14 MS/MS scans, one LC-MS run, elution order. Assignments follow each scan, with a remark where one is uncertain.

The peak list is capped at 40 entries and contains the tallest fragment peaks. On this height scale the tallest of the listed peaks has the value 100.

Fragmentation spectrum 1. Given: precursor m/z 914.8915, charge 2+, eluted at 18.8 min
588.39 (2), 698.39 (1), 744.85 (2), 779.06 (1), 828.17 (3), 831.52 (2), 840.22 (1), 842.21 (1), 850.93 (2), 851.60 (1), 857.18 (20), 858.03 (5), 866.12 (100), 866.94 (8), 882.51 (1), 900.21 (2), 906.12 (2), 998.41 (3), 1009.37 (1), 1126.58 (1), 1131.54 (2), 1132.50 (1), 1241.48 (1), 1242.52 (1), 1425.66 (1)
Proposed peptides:
- SSS(+79.97)RAEANDQDAIQEK (more likely than not, 70%)
- S(+79.97)SSRAEANDQDAIQEK (less likely, 15%)
- SS(+79.97)SRAEANDQDAIQEK (less likely, 10%)
Fragment ions, assuming the first: 588.39 [y5], 828.17 [y14^2+], 831.52 [y7], 866.12 [parent-98^2+], 906.12 [parent-18^2+], 998.41 [b9], 1241.48 [b11], 1425.66 [b13]

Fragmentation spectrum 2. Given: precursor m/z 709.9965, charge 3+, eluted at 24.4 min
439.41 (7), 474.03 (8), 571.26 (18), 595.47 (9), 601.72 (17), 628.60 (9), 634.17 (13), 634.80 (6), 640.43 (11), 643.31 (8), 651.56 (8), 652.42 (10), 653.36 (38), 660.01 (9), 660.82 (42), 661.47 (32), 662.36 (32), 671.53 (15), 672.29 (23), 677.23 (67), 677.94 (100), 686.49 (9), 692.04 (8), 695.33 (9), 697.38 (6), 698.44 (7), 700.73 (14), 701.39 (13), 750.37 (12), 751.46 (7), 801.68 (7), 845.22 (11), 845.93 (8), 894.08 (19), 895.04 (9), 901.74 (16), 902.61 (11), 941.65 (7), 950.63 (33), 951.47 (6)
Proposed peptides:
- VELGQNGEEKS(+79.97)PSGASHPPK (about even, 55%)
- VELGQNGEEKSPSGAS(+79.97)HPPK (less likely, 25%)
- VELGQNGEEKSPS(+79.97)GASHPPK (less likely, 10%)
Fragment ions, assuming the first: 439.41 [y9^2+], 474.03 [y10-98^2+], 634.17 [y18^3+], 651.56 [y12^2+], 661.47 [b19^3+], 695.33 [y14-98^2+], 698.44 [b7], 801.68 [y15^2+], 845.22 [y17-98^2+ or b17-98^2+], 894.08 [y17^2+ or b18-98^2+], 901.74 [y18-98^2+], 941.65 [y18-18^2+], 950.63 [y18^2+]

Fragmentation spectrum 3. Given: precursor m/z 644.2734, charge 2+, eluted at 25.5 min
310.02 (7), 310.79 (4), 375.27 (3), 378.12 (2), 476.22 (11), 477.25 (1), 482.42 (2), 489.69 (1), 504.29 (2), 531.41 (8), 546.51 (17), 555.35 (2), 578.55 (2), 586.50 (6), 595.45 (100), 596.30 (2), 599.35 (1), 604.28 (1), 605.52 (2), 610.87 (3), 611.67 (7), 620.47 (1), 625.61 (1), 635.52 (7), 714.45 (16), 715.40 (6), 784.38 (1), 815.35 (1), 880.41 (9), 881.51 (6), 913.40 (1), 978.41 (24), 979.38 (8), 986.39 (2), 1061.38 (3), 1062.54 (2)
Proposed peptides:
- KT(+79.97)PS(+79.97)PIEAER (almost certain, 99%)
Fragment ions: 310.02 [b2], 375.27 [y3], 476.22 [b4-98], 477.25 [b4-98 iso1], 504.29 [y4], 531.41 [y9-98^2+], 595.45 [parent-98^2+], 635.52 [parent-18^2+], 714.45 [y6], 715.40 [y6 iso1], 784.38 [b6], 815.35 [b7-98], 880.41 [y8-98], 913.40 [b7], 978.41 [y8], 979.38 [y8 iso1], 1061.38 [y9-98], 1062.54 [y9-98 iso1]

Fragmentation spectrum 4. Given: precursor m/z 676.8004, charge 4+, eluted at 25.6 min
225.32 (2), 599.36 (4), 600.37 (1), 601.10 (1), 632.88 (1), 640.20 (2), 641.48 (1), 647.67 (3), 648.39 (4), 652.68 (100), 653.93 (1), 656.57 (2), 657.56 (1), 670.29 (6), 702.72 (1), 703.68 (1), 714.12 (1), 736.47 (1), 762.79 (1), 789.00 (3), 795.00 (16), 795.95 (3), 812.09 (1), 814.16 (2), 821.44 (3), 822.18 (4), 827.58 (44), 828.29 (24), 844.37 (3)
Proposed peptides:
- SHPRPAEEYEDDAERRS(+79.97)PTPER (more likely than not, 75%)
- SHPRPAEEYEDDAERRSPT(+79.97)PER (less likely, 10%)
- other (less likely, 15%)
Fragment ions, assuming the first: 225.32 [b2], 599.36 [y5], 600.37 [y5 iso1], 648.39 [y11-98^2+], 652.68 [parent-98^4+], 656.57 [b11^2+], 670.29 [b17-98^3+], 795.00 [y20-98^3+ or y19^3+], 814.16 [b14^2+], 827.58 [y20^3+]

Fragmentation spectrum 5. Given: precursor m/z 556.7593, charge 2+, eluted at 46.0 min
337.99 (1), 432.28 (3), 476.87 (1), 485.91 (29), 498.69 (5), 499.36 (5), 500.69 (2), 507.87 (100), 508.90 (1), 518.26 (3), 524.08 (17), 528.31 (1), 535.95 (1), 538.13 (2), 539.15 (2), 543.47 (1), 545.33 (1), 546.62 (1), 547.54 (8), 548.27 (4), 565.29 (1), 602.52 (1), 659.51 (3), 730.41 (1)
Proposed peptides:
- TS(+79.97)GGAGGLGSLR (about even, 60%)
- T(+79.97)SGGAGGLGSLR (less likely, 30%)
Fragment ions, assuming the first: 432.28 [y4], 507.87 [parent-98^2+], 659.51 [y7]

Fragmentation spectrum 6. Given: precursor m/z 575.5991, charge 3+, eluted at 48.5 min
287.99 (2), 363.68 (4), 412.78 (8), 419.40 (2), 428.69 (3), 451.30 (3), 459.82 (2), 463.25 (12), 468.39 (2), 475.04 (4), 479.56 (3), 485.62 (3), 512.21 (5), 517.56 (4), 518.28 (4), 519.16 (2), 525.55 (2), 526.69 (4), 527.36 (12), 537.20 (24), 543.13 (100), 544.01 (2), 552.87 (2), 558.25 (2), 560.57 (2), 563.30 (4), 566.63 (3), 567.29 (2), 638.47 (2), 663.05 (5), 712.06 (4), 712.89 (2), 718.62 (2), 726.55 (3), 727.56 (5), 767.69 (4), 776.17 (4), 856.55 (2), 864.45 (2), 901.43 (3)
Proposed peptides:
- (+42.01)-MEFGKHEPGSS(+79.97)LKR (more likely than not, 65%)
- (+42.01)-MEFGKHEPGS(+79.97)SLKR (less likely, 35%)
Fragment ions, assuming the first: 363.68 [y7-98^2+], 412.78 [y7^2+], 451.30 [b7^2+], 537.20 [y9-17^2+ or y9-18^2+], 543.13 [parent-98^3+], 638.47 [y11^2+], 901.43 [b7]

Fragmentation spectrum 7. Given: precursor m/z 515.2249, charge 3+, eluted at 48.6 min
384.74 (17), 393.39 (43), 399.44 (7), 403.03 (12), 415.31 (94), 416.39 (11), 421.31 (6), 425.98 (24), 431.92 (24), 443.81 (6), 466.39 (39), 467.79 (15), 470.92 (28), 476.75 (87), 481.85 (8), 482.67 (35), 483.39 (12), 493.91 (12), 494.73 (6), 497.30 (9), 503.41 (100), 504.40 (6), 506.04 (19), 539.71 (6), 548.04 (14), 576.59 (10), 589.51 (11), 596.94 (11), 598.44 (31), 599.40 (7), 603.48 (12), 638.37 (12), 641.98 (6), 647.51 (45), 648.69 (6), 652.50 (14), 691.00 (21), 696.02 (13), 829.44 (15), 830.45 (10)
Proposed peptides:
- YSTS(+79.97)PVPEHFGSR (highly likely, 95%)
Fragment ions: 399.44 [y11-98^3+], 415.31 [y7^2+], 421.31 [b4-98], 466.39 [y4], 482.67 [parent-98^3+], 539.71 [b9^2+], 548.04 [y10-98^2+], 596.94 [y10^2+], 598.44 [y11-98^2+ or b5-18], 603.48 [y5], 647.51 [y11^2+], 691.00 [y12^2+], 829.44 [y7], 830.45 [y7 iso1]

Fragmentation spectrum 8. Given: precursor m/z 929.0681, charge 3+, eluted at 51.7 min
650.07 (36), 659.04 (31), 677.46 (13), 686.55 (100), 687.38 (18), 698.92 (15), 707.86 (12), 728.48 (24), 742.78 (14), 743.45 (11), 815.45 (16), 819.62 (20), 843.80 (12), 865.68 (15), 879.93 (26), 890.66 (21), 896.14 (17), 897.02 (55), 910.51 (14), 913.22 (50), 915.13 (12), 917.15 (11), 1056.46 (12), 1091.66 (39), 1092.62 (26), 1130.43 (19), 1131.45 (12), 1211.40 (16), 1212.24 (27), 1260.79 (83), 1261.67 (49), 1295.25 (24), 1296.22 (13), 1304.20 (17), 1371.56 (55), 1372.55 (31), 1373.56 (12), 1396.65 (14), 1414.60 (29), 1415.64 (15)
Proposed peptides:
- SRTLS(+79.97)QSSESGTLPSGPPGHTM(+15.99)EVSC(+57.02) (less likely, 20%)
- SRTLSQS(+79.97)SESGTLPSGPPGHTM(+15.99)EVSC(+57.02) (less likely, 20%)
- SRTLSQSS(+79.97)ESGTLPSGPPGHTM(+15.99)EVSC(+57.02) (less likely, 20%)
- S(+79.97)RTLSQSSESGTLPSGPPGHTM(+15.99)EVSC(+57.02) (less likely, 10%)
- other (less likely, 30%)
Fragment ions, assuming the first: 659.04 [b13-98^2+], 677.46 [y13-18^2+], 686.55 [y13^2+], 698.92 [b13-18^2+], 742.78 [y14^2+], 865.68 [y17^2+], 1056.46 [b9], 1130.43 [y10], 1131.45 [y10 iso1], 1211.40 [b23^2+ or b24-98^2+], 1260.79 [b24^2+], 1295.25 [b25-18^2+], 1304.20 [b25^2+], 1371.56 [y13], 1372.55 [y13 iso1], 1396.65 [b13-18], 1414.60 [b13], 1415.64 [b13 iso1]

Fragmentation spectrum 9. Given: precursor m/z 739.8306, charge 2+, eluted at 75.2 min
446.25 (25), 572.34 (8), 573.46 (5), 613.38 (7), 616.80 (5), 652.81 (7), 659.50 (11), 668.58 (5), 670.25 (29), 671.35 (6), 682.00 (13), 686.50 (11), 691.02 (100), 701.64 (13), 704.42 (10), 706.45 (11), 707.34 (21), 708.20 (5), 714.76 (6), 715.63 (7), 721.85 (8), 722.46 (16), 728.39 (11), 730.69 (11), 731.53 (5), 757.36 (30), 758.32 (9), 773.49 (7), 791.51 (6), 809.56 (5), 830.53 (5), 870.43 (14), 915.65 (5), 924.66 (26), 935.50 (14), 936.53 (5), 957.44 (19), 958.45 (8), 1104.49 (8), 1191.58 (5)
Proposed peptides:
- SSLSFSLSGS(+79.97)PSSR (highly likely, 90%)
- SSLSFSLSGSPSS(+79.97)R (less likely, 5%)
Fragment ions, assuming the first: 446.25 [y4], 572.34 [y6-98], 613.38 [y5], 652.81 [y12^2+], 659.50 [y7-98], 670.25 [y6], 671.35 [y6 iso1], 691.02 [parent-98^2+], 704.42 [b7-18], 722.46 [b7], 730.69 [parent-18^2+], 757.36 [y7], 758.32 [y7 iso1], 791.51 [b8-18], 809.56 [b8], 870.43 [y8], 935.50 [b10-98], 936.53 [b10-98 iso1], 957.44 [y9], 958.45 [y9 iso1], 1104.49 [y10], 1191.58 [y11]

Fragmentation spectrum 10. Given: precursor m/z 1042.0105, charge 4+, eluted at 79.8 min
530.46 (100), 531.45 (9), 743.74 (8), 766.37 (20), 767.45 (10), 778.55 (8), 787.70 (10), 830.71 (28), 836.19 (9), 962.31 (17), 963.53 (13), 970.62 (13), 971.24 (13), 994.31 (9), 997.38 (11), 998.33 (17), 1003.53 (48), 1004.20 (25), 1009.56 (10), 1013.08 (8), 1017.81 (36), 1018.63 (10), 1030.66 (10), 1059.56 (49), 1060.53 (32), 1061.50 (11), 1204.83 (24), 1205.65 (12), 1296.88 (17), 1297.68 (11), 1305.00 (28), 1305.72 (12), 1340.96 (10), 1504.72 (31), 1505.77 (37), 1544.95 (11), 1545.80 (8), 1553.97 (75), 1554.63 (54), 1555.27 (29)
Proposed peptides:
- RPHHSQPASAC(+57.02)GSLSPASQTS(+79.97)PPSPPPPLVPPVPEDLHR (about even, 40%)
- RPHHSQPASAC(+57.02)GSLS(+79.97)PASQTSPPSPPPPLVPPVPEDLHR (less likely, 20%)
- RPHHSQPASAC(+57.02)GSLSPAS(+79.97)QTSPPSPPPPLVPPVPEDLHR (less likely, 10%)
- RPHHSQPASAC(+57.02)GSLSPASQTSPPS(+79.97)PPPPLVPPVPEDLHR (less likely, 5%)
- other (less likely, 25%)
Fragment ions, assuming the first: 530.46 [y9^2+], 743.74 [b14^2+], 766.37 [y6], 767.45 [y6 iso1], 787.70 [b15^2+], 836.19 [b24^3+ or b16^2+], 962.31 [y8], 971.24 [y18^2+], 998.33 [b9], 1003.53 [b30-98^3+ or b29^3+], 1017.81 [parent-98^4+], 1059.56 [y9], 1060.53 [y9 iso1], 1204.83 [b24-98^2+], 1296.88 [y24^2+], 1553.97 [b30^2+]

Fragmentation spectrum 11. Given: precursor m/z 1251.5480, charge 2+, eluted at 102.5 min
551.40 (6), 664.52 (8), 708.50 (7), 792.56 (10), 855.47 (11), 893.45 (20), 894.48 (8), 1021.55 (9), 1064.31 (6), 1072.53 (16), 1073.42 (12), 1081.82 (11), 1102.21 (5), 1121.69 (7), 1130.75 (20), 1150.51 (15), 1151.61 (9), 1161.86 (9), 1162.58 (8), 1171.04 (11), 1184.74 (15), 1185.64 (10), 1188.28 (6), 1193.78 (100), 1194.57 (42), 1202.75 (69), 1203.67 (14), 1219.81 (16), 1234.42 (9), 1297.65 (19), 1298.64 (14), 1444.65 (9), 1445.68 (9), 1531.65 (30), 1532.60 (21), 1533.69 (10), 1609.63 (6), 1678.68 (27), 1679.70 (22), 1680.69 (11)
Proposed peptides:
- IEGGSS(+79.97)NVFSM(+15.99)FEQTQIQEFK (about even, 50%)
- IEGGS(+79.97)SNVFSM(+15.99)FEQTQIQEFK (about even, 45%)
Fragment ions, assuming the first: 551.40 [y4], 664.52 [y5], 792.56 [y6], 893.45 [y7], 894.48 [y7 iso1], 1021.55 [y8], 1064.31 [y17-18^2+], 1102.21 [y18^2+], 1121.69 [y19-18^2+], 1130.75 [y19^2+], 1150.51 [y9], 1151.61 [y9 iso1], 1188.28 [b11-17], 1202.75 [parent-98^2+], 1297.65 [y10], 1298.64 [y10 iso1], 1444.65 [y11], 1445.68 [y11 iso1], 1531.65 [y12], 1532.60 [y12 iso1], 1609.63 [b14], 1678.68 [y13], 1679.70 [y13 iso1]

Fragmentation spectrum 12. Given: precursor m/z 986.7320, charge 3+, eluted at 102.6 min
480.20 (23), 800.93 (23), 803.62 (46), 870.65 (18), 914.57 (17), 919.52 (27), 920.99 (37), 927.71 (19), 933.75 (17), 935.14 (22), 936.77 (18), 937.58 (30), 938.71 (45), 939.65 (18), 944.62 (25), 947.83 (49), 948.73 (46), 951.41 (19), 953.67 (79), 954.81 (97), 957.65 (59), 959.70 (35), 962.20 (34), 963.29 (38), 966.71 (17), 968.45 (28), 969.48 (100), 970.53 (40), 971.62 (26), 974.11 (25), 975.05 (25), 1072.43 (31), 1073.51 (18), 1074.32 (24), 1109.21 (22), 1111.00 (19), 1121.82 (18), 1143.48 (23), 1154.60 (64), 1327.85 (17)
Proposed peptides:
- GTGGDS(+79.97)GPEEDYLSLGAEAC(+57.02)NFMQSSAK (about even, 40%)
- GT(+79.97)GGDSGPEEDYLSLGAEAC(+57.02)NFMQSSAK (less likely, 15%)
- other (about even, 45%)
Fragment ions, assuming the first: 800.93 [y15^2+], 935.14 [b19-18^2+], 938.71 [y17^2+], 1072.43 [y9], 1073.51 [y9 iso1], 1143.48 [y10], 1154.60 [b22^2+], 1327.85 [b25^2+]

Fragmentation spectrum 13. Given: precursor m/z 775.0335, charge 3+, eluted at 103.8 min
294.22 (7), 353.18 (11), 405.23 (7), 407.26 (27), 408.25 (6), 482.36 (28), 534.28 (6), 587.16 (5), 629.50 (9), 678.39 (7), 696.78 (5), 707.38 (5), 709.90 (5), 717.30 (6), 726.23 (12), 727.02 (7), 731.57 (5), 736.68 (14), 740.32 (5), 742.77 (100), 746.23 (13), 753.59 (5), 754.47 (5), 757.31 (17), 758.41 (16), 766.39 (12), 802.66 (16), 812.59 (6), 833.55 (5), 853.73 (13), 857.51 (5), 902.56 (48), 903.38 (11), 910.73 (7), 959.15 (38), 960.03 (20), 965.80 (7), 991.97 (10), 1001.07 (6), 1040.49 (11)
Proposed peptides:
- S(+79.97)PWEQAIGSDPELLEALYPK (about even, 50%)
- SPWEQAIGS(+79.97)DPELLEALYPK (about even, 40%)
Fragment ions, assuming the first: 353.18 [b3-98], 407.26 [y3], 408.25 [y3 iso1], 482.36 [b4-98], 587.16 [y10^2+], 696.78 [b13-98^2+], 707.38 [y13-18^2+], 742.77 [parent-98^3+], 746.23 [b13^2+], 753.59 [b14-98^2+], 802.66 [b14^2+], 833.55 [y7], 853.73 [b16-98^2+], 902.56 [b16^2+], 959.15 [b17^2+], 991.97 [b18-98^2+], 1040.49 [b18^2+ or b19-98^2+]

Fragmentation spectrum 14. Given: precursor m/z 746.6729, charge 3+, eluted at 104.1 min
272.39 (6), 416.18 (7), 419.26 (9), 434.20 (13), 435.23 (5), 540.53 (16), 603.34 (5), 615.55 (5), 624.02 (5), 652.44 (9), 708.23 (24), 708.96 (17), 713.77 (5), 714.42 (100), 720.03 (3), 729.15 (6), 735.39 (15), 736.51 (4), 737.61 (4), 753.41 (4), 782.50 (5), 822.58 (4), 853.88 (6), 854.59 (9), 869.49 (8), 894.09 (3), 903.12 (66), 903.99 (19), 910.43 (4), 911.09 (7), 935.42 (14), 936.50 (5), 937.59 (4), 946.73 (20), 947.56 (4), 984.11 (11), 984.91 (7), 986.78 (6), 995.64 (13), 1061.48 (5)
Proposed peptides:
- TFGGAPGFSLGS(+79.97)PLSS(+79.97)PVFPR (highly likely, 95%)
Fragment ions: 272.39 [y2], 416.18 [b5-18], 419.26 [y3], 434.20 [b5], 540.53 [y9^2+], 603.34 [y11-98^2+], 624.02 [y10^2+], 652.44 [y11^2+], 708.96 [y12^2+], 714.42 [parent-98^3+], 720.03 [b15-18^2+], 729.15 [b15^2+], 735.39 [b8], 736.51 [b8 iso1], 782.50 [y6], 822.58 [b9], 853.88 [y16-98^2+], 854.59 [y15^2+], 869.49 [y7], 894.09 [y16-18^2+], 903.12 [y16^2+], 910.43 [b18^2+], 935.42 [b10], 936.50 [b10 iso1], 946.73 [y19-98^2+], 984.11 [b19^2+], 995.64 [y19^2+]

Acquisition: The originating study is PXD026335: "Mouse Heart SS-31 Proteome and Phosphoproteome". Source organism: Mus musculus. Hearts ground in liquid nitrogen, lysed in 8 M urea, reduced, alkylated and trypsin-digested, then desalted on tC18. Phosphopeptides enriched by Fe-IMAC; nanoLC C18 90 min gradient on an Orbitrap Velos, top-20 CID data-dependent acquisition. The sample: material: heart; extract: phosphopeptide enrichment (Fe-IMAC); method: LTQ Orbitrap Velos, CID ion trap MS/MS. Protein digestion was performed with trypsin. The method of fragmentation was CID. Fragment m/z values are accurate only to about 0.5.